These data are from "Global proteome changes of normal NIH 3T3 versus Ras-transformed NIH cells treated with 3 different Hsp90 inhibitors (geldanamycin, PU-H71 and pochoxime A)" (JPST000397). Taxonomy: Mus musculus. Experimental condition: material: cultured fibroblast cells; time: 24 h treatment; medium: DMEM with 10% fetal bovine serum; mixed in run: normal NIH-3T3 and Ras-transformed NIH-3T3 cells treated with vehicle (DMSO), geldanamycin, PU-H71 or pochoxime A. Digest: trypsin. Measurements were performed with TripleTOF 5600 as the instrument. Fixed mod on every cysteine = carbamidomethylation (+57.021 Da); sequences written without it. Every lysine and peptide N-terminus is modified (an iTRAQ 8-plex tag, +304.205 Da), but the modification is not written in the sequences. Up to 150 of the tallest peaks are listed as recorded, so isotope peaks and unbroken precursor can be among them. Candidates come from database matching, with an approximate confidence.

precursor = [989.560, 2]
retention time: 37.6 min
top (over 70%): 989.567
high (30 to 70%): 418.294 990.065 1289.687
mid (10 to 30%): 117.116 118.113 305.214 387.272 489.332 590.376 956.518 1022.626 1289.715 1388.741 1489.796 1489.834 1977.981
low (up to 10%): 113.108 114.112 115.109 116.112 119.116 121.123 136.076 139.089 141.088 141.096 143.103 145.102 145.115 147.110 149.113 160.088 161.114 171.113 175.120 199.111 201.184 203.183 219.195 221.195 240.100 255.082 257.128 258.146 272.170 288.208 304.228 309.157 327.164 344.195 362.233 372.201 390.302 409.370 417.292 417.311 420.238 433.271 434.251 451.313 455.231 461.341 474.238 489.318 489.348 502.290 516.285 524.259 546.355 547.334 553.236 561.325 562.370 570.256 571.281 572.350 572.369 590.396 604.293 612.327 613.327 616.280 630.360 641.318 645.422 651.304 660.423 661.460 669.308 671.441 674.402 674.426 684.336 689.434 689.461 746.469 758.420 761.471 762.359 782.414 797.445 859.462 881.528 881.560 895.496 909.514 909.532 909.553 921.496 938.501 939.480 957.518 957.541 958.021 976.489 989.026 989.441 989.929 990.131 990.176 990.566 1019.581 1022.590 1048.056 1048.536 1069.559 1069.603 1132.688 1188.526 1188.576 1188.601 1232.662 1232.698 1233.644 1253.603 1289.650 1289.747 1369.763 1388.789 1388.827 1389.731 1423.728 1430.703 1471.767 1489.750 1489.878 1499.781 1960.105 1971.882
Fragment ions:
  175.120 y(1)
  288.208 y(2)
  387.272 y(3)
  502.290 y(4)
  630.360 y(5)
  758.420 y(6)
  859.462 y(7)
  956.518 y(8)
  1069.603 y(9)
  1232.662 y(10)
  1289.687 y(11)
  1388.741 y(12)
  1489.796 y(13)
  418.294 b(1)
  489.332 b(2)
  590.376 b(3)
  689.461 b(4)
  746.469 b(5)
  909.532 b(6)
  1022.626 b(7)
  938.501 y(8)-H2O
  939.480 y(8)-NH3
  1471.767 y(13)-H2O
  572.369 b(3)-H2O
  671.441 b(4)-H2O
  390.302 a(1)
  461.341 a(2)
  661.460 a(4)
  989.567 p(2+)
  258.146 internal TVG
  309.157 internal PTQ-H2O
  327.164 internal PTQ
  570.256 internal PTQQD
  136.076 immonium Y
  305.214 tag ion
  113.108 tag reporter
  114.112 tag reporter
  115.109 tag reporter
  116.112 tag reporter
  117.116 tag reporter
  118.113 tag reporter
  119.116 tag reporter
  957.518 y(8) isotope
  990.065 p(2+) isotope
  990.566 p(2+) 2nd isotope
ID: IATVGYLPTQQDVLR
P(correct): 0.99
Alternative assignments: none
Mods: only the fixed ones
Monoisotopic mass: 1977.1202 Da
Matched intensity: 61%
Bond coverage: 14 of 14
Organism: Mus musculus
Neutral mass: 1977.105 Da